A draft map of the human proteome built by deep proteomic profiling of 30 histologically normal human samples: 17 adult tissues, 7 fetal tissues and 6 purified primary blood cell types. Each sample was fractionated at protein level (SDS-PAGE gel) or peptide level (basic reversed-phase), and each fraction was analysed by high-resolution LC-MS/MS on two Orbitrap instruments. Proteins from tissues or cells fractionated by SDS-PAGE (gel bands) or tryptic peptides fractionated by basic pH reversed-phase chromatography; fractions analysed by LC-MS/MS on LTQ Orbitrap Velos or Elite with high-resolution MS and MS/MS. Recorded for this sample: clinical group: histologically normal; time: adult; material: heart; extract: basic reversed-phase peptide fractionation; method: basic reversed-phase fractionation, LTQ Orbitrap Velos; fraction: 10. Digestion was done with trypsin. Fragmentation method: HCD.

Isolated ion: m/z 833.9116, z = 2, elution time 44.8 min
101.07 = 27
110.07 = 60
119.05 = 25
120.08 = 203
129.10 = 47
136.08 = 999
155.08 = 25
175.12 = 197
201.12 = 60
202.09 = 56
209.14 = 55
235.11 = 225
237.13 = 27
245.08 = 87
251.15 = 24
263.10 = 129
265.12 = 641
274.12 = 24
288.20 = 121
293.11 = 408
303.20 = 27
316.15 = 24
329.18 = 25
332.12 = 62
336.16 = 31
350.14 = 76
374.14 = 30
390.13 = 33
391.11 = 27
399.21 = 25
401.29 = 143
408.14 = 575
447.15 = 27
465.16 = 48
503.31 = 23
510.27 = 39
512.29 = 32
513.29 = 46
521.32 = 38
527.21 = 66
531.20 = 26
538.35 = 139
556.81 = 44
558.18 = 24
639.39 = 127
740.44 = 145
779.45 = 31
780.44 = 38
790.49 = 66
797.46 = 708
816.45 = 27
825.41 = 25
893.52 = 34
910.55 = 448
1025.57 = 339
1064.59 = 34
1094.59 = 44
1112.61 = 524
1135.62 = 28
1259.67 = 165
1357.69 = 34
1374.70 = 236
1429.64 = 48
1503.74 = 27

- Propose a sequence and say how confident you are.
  {"YEDFSN(+0.98)LGTTHLLR": "firm"}

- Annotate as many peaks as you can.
  imm H = 110.07 | imm F = 120.08 | imm Y = 136.08 | y1 = 175.12 | internal-FS = 235.11 | internal-ED = 245.08 | internal-HL = 251.15 | internal-DF = 263.10 | a2 = 265.12 | y2 = 288.20 | b2 = 293.11 | internal-SN(+0.98)L = 316.15 | internal-DFS-18 = 332.12 | internal-DFS = 350.14 | b3-18 = 390.13 | y3 = 401.29 | b3 = 408.14 | internal-DFSN(+0.98) = 465.16 | y9(2+) = 513.29 | y4-17 = 521.32 | y4 = 538.35 | y10(2+) = 556.81 | y5 = 639.39 | y6 = 740.44 | y7-18 = 779.45 | y7-17 = 780.44 | y7 = 797.46 | y8-17 = 893.52 | y8 = 910.55 | y9 = 1025.57 | y10-18 = 1094.59 | y10 = 1112.61 | y11 = 1259.67 | y12 = 1374.70 | y13 = 1503.74